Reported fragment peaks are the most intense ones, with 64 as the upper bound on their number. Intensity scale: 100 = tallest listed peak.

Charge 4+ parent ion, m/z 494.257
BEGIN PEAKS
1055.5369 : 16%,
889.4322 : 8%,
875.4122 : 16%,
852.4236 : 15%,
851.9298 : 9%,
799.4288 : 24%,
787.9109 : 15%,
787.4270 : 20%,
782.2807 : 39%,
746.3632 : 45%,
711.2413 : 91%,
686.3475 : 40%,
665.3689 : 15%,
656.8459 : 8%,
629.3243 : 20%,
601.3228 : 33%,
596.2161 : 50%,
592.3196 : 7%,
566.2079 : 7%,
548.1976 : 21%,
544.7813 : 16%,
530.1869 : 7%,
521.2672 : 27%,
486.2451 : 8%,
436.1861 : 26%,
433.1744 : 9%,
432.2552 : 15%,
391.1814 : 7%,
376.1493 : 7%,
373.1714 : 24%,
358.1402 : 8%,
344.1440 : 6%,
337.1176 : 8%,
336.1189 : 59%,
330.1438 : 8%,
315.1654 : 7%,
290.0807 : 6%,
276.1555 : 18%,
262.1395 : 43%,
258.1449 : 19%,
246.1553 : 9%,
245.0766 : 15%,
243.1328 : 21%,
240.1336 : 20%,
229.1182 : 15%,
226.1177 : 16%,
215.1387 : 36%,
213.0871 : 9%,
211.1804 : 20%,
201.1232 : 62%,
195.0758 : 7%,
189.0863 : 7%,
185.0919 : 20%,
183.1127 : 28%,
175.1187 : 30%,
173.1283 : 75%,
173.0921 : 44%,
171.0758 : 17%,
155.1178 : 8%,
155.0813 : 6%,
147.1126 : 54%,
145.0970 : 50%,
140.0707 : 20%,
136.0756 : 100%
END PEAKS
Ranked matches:
1. ATVEDEKLQGK(me3)INDEDK [medium]
Observed mass: 1972.999 Da
Interpreted peaks: {"y1": 147.1126, "y2": 262.1395, "y3": 391.1814, "y9++": 544.7813, "y10++": 601.3228, "y11++": 665.3689, "y14++": 851.9298, "b2": 173.0921, "y3-H2O": 373.1714, "y10-H2O++": 592.3196, "b2-H2O": 155.0813, "a2": 145.0970, "int VED": 344.1440}

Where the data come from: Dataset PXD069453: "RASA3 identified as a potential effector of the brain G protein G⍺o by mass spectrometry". The sample analysed here came from Mus musculus. Sample conditions: material: whole brain lysate immunoprecipitate; treatment: anti-Gαo IP, GTPγS; dose: 100 µM nucleotide; extract: gel plug in-gel tryptic digest. Enzyme: trypsin. Spectrometer: Q Exactive Plus.